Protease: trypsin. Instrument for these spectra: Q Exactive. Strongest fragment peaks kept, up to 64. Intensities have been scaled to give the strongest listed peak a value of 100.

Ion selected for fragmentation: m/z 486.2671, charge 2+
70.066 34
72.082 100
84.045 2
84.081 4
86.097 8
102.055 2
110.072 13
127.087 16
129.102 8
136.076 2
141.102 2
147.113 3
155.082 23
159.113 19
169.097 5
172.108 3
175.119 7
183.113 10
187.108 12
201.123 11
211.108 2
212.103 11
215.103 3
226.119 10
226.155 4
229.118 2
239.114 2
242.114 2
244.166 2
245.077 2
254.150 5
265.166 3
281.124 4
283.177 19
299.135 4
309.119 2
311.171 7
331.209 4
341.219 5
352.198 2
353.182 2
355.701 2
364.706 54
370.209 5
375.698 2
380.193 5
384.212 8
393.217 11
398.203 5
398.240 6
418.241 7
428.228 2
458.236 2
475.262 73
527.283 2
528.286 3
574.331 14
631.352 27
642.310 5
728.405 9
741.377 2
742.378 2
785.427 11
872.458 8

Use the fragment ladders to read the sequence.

With m/z 486.2671 and charge 2+, the precursor has a neutral mass of 970.520 Da.

y ladder from the C-terminus, baseline water + proton = 19.018:
y1 175.119: +156.101 = R
y 331.209: +156.090 = a gap that may be R, or G + V (this step gives no order)
y 418.241: +87.032 = S
y 475.262: +57.021 = G
y 574.331: +99.069 = V
y 631.352: +57.021 = G
y 728.405: +97.053 = P
y 785.427: +57.022 = G
y 872.458: +87.031 = S
Spacing between the final y ion and MH+: 99.07 = V

b ladder as read from the N-terminus, with a proton (1.007) as the base:
b2 187.108: +186.101 = a gap that may be S + V (this step gives no order)
b 398.203: +211.095 = a gap that may be N + P (this step gives no order)

These singly charged ions give only part of the sequence: VSGPGVGS{156.090}R.

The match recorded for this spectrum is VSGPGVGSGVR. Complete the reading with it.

The gap of 156.090 is GV, calculated 156.090.
Total: 970.520 Da calculated, 970.520 Da from the precursor.

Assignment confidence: confident
Interpreted peaks:
70.066  immonium P
72.082  immonium V
127.087  internal GP-CO
155.082  internal GP
159.113  a2
169.097  b2-H2O
175.119  y1
187.108  b2
212.103  internal GPG
226.119  b3-H2O
242.114  internal SGP
254.150  internal PGV
299.135  internal SGPG
311.171  internal GPGV
331.209  y3
355.701  y8-H2O 2+
364.706  y8 2+
370.209  a5
380.193  b5-H2O
384.212  y9-H2O 2+
393.217  y9 2+
398.203  b5
418.241  y4
458.236  y5-NH3
475.262  y5
574.331  y6
631.352  y7
728.405  y8
785.427  y9
872.458  y10